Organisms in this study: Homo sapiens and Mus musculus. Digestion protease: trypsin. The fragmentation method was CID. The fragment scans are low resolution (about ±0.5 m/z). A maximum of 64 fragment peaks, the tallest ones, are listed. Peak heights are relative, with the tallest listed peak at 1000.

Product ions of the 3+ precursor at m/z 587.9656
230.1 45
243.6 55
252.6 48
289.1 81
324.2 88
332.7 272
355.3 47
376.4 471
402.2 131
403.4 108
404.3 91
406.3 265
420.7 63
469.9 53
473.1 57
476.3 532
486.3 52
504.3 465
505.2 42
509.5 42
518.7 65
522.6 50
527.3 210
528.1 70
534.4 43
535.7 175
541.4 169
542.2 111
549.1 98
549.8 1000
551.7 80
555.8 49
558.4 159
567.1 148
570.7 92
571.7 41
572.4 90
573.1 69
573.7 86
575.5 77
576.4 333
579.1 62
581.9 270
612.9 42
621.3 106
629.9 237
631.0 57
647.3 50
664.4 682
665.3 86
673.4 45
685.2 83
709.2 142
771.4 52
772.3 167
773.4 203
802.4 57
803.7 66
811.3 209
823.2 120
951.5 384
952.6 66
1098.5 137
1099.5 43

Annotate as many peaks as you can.
y1 +K[+229.1629] = 376.4, y2 +Q = 504.3, y3 +C[+57.0215] = 664.4, y3++ = 332.7, y4 +F = 811.3, y4++ = 406.3, y6++ +NQ = 527.3, b3 +[+229.1629]-VGY = 549.1, b4 +C[+57.0215] = 709.2, b5 +N = 823.2, b6 +Q = 951.5, b6++ = 476.3, b7 +F = 1098.5, b7++ = 549.8, b8++ +C[+57.0215] = 629.9, y2-H2O = 486.3, y3-NH3 = 647.3, precursor-H2O+++ = 581.9, y2 iso1 = 505.2, y3 iso1 = 665.3, b6 iso1 = 952.6, b7 iso1 = 1099.5

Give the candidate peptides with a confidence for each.
[+229.1629]-VGYC[+57.0215]NQFC[+57.0215]QK[+229.1629] (99%)

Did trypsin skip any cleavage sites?
None present.